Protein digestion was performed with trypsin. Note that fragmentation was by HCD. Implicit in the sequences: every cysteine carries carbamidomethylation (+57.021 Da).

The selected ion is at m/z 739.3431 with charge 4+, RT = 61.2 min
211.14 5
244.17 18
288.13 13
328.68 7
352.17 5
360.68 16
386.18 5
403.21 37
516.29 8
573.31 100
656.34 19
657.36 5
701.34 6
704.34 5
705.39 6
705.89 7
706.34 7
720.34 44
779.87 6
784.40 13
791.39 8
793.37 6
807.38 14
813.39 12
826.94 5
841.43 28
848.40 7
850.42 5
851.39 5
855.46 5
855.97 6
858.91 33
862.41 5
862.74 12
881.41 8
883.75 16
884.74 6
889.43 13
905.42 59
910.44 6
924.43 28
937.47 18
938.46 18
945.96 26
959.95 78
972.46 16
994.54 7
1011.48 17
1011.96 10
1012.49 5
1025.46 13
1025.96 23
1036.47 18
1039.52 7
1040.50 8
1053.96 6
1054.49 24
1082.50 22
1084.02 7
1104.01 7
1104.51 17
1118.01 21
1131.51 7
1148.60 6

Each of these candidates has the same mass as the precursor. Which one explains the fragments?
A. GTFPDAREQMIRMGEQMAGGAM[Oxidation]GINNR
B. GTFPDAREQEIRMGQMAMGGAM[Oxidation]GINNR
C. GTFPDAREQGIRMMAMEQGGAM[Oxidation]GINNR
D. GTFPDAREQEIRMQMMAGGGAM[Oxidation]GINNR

B

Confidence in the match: 0.99
Ion assignments: 288.13 [b3-H2O]; 328.68 [y6-CH4SO++]; 352.17 [y6-NH3++]; 360.68 [y6++]; 386.18 [y3-NH3]; 516.29 [y4]; 573.31 [y5]; 656.34 [y6-CH4SO]; 720.34 [y6]; 784.40 [y8-CH4SO]; 791.39 [y7]; 848.40 [y8]; 851.39 [b24+++]; 858.91 [b15++]; 883.75 [y24+++]; 905.42 [y9]; 924.43 [b16++]; 959.95 [b17++]; 972.46 [y10-CH4SO]; 1025.46 [b18++]; 1025.96 [b18++ isotope]; 1036.47 [y10]; 1053.96 [b19++]; 1082.50 [b20++]; 1118.01 [b21++]; 1131.51 [b10]